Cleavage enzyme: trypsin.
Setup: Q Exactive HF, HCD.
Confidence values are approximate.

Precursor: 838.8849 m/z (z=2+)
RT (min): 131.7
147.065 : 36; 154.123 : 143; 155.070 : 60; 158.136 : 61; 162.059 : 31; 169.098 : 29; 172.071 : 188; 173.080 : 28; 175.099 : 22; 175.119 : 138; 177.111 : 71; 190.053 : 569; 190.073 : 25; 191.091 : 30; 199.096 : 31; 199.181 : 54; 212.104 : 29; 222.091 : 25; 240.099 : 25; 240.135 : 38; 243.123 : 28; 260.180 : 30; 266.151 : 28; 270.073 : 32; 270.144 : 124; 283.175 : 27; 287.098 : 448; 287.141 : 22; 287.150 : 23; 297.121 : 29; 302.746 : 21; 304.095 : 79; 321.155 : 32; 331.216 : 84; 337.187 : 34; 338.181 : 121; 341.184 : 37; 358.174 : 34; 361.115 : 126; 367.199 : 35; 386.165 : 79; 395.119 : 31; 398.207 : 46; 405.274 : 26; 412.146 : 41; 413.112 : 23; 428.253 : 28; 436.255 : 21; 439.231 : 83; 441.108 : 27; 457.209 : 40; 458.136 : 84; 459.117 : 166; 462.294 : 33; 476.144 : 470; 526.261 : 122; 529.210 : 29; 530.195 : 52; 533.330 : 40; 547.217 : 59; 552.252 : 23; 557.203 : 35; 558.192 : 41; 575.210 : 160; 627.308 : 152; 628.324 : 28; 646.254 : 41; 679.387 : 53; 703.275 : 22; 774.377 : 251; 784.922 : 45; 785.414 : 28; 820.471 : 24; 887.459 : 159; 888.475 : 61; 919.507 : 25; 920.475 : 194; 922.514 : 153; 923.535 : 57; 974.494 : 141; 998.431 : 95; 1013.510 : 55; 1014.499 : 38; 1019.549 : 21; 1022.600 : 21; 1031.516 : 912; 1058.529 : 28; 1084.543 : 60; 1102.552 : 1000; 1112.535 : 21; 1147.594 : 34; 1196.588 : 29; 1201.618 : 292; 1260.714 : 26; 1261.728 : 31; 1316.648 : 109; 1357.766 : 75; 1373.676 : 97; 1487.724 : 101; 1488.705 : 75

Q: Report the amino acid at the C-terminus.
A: R (arginine).

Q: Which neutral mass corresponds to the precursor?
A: Taking the proton mass 1.00728 off the m/z and then multiplying by 2 gives 1675.755 Da.

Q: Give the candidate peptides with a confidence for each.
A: [+42.0106]-M[+15.9949]NGDVAGSLFTSTYR
Confidence: 0.99
Alternatives: none close

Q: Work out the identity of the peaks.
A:
- 162.059: a1
- 172.071: internal-NG
- 175.119: y1
- 190.053: b1
- 240.099: b2-CH4SO
- 287.098: internal-NGD
- 297.121: b3-CH4SO
- 304.095: b2
- 321.155: y2-NH3
- 338.181: y2
- 361.115: b3
- 386.165: internal-NGDV
- 412.146: b4-CH4SO
- 439.231: y3
- 458.136: b4-H2O
- 459.117: b4-NH3
- 476.144: b4
- 526.261: y4
- 547.217: a5
- 557.203: b5-H2O
- 558.192: b5-NH3
- 575.210: b5
- 627.308: y5
- 646.254: b6
- 703.275: b7
- 774.377: y6
- 887.459: y7
- 974.494: y8
- 1013.510: y9-H2O
- 1014.499: y9-NH3
- 1031.516: y9
- 1084.543: y10-H2O
- 1102.552: y10
- 1201.618: y11
- 1316.648: y12
- 1373.676: y13
- 1487.724: y14

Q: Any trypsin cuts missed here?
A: Zero.

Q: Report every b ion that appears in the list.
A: b1, b2, b3, b4, b5, b6 and b7.

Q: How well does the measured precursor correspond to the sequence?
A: The error is +2.4 ppm relative to the theoretical m/z of 838.8829.

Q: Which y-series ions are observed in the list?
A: y1, y2, y3, y4, y5, y6, y7, y8, y9, y10, y11, y12, y13 and y14.